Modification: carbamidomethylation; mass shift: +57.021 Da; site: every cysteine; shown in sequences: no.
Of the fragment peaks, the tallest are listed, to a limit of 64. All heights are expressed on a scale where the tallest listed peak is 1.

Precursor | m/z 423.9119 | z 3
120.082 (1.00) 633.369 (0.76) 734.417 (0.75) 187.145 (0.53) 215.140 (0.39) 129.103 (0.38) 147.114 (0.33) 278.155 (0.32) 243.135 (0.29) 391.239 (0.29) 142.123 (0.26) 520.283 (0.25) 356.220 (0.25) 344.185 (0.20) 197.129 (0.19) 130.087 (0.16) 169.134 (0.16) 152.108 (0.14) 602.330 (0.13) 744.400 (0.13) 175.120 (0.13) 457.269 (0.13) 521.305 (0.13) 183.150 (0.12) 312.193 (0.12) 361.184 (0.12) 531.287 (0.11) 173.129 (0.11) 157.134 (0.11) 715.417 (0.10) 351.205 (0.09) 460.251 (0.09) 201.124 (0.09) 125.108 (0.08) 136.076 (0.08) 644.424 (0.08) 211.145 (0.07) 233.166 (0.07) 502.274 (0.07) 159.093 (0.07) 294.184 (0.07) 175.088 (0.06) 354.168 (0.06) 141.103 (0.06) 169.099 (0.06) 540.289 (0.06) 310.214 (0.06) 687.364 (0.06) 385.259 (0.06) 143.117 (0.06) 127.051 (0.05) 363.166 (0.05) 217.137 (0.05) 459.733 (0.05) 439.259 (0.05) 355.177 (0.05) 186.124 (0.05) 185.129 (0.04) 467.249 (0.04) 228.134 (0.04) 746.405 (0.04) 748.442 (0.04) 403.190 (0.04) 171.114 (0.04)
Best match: ALSSPVLAAVGER
Match probability: 90%
Modified residues: none
Elemental formula: C55H96N16O18
Calculated mass: 1268.7089 Da
Precursor mass error: +3.9 ppm
Backbone bonds with an ion: 7 of 12
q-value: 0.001
Neutral mass: 1268.714 Da
Stretches of unproven order: A1-L2, S3-V6, G11-E12
Marked peaks: 157.13 -> a2, 175.12 -> y1, 185.13 -> b2, 361.18 -> y3, 460.25 -> y4, 531.29 -> y5, 602.33 -> y6, 715.42 -> y7

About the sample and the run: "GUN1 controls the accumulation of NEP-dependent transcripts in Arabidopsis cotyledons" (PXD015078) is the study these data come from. Taxon: Arabidopsis thaliana. Recorded for this sample: strain: Col-0; genotype: wild type; material: seedlings (cotyledons); treatment: lincomycin; time: 6 days after sowing; extract: soluble protein fraction. The digestion used trypsin. The instrument used was Q Exactive.